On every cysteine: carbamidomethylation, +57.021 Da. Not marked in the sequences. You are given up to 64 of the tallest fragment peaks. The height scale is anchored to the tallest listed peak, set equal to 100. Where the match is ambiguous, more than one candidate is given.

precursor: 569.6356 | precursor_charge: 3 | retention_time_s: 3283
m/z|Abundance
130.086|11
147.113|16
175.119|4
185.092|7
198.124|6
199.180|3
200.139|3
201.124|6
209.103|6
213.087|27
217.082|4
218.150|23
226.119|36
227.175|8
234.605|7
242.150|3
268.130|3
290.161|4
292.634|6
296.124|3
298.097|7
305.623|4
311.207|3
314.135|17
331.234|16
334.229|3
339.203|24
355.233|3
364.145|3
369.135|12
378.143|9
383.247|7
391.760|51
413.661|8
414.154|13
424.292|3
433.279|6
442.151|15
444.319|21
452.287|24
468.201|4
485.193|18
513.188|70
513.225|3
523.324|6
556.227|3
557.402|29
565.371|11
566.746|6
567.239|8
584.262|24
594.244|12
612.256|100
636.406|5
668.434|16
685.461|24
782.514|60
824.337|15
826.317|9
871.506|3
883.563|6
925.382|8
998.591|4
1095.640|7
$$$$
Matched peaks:
147.113,y1 +K
218.150,y2 +A
331.234,y3 +L
444.319,y4 +L
557.402,y5 +I
685.461,y6 +Q
782.514,y7 +P
391.760,y7(2+)
883.563,y8 +T
998.591,y9 +D
1095.640,y10 +P
442.151,b4
513.188,b5 +A
612.256,b6 +V
824.337,b8 +PD
925.382,b9 +T
130.086,y1-17
200.139,y2-18
201.124,y2-17
668.434,y6-17
383.247,y7-17(2+)
433.279,y8-18(2+)
594.244,b6-18
566.746,b11-18(2+)
567.239,b11-17(2+)
414.154,a4
485.193,a5
584.262,a6
185.092,int. PD-28
198.124,int. PQ-28
199.180,int. IL-28
209.103,int. HA
213.087,int. PD
217.082,int. DT
226.119,int. PQ
227.175,int. IL
242.150,int. QI
296.124,int. PDT-18
298.097,int. CH
314.135,int. PDT
339.203,int. PQI
355.233,int. QIL
369.135,int. CHA
452.287,int. PQIL
468.201,int. CHAV
565.371,int. PQILL
636.406,int. PQILLA
Top hit: GSCHAVPDTPQILLAK (0.99)
Modified residues: only the fixed ones | Formula: C74H123N21O23S | Calculated monoisotopic mass: 1705.8821 Da | Backbone bonds with an ion: 12 of 15 | Protein match: Nebulin (Neb, A0A571BF58) | Position in protein: 6385-6400 | Species: Mus musculus | Precursor neutral mass: 1705.885 Da | Residues whose order the peaks leave open: G1-H4

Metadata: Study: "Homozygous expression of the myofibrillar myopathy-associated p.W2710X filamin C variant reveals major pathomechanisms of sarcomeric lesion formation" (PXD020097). Source species: Mus musculus. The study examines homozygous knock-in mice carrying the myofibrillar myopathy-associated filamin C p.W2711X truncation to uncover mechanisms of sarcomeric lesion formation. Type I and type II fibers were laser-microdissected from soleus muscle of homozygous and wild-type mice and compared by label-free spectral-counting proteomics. Conditions of this sample: material: soleus muscle fiber sarcoplasm, laser-microdissected; extract: tryptic digest. For digestion, trypsin was used. MS/MS acquired on Q Exactive.